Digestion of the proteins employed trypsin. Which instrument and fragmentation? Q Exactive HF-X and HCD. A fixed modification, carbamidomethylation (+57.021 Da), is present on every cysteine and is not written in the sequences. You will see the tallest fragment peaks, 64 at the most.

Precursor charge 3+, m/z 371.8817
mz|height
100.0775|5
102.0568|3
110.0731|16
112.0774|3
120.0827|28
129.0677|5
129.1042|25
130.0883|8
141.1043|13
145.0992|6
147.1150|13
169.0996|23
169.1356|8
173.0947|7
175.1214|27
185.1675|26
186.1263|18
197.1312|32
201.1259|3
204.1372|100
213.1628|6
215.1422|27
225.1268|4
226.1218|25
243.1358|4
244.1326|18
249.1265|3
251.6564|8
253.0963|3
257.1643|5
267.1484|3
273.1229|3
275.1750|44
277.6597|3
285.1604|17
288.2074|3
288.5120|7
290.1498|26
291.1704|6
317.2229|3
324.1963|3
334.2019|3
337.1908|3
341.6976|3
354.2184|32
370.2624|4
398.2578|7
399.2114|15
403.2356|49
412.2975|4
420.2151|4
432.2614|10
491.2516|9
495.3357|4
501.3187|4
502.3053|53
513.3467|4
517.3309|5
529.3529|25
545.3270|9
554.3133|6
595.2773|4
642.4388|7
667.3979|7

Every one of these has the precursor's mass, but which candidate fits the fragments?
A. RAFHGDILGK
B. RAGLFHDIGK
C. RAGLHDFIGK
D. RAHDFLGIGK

Chosen: B (RAGLFHDIGK). The b and y ions that match come to 5 for A, 8 for B, 5 for C and 4 for D.

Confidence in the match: 0.99
Fragment annotation:
Imm-H: 110.0731
Imm-F: 120.0827
y1-H2O: 129.1042
y1-NH3: 130.0883
y1: 147.1150
y2-H2O: 186.1263
y2: 204.1372
y5^2+: 285.1604
y3: 317.2229
b6^2+: 341.6976
a4: 370.2624
b4: 398.2578
b7^2+: 399.2114
a5: 517.3309
b5: 545.3270